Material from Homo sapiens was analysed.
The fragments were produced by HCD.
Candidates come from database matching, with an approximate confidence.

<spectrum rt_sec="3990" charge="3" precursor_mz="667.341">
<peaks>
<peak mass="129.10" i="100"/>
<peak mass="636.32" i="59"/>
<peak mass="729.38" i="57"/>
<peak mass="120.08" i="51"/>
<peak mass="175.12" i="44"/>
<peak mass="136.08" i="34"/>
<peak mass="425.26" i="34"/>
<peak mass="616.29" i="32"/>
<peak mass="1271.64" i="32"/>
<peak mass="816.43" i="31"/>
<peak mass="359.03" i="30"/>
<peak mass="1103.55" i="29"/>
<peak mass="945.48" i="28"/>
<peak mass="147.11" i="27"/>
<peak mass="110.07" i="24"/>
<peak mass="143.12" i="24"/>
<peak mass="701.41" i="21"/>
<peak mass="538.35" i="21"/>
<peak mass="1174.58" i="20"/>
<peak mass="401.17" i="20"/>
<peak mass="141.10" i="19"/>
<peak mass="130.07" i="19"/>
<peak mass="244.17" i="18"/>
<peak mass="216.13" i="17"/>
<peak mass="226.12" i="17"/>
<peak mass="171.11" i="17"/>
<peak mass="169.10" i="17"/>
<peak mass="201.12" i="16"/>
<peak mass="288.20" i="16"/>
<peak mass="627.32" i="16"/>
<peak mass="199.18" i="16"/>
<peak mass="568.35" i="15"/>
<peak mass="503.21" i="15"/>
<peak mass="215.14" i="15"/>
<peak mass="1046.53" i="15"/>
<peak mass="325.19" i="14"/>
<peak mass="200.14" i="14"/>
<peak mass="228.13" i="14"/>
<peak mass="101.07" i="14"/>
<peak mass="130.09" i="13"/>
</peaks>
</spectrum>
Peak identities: immonium H at 110.07; immonium Y at 136.08; PA-CO internal at 141.10; PA internal at 169.10; y1 at 175.12; b2 at 216.13; PAG internal at 226.12; y2 at 288.20; GDDL internal at 401.17; y3 at 425.26; b5 at 503.21; y4 at 538.35; b6 at 616.29; y11-H2O^2 at 627.32; y11^2 at 636.32; y5 at 701.41; b7 at 729.38; y6 at 816.43; y7 at 945.48; y8 at 1046.53; y9 at 1103.55; y10 at 1174.58; y11 at 1271.64
Plausible peptides:
- SKGDDLLPAGTEDYIHIR [99%]
Mods: none
Chemical formula: C87H138N24O30
Intensity explained: 60%
Protein: Eukaryotic translation initiation factor 1 (EIF1, P41567)
Location: 17-34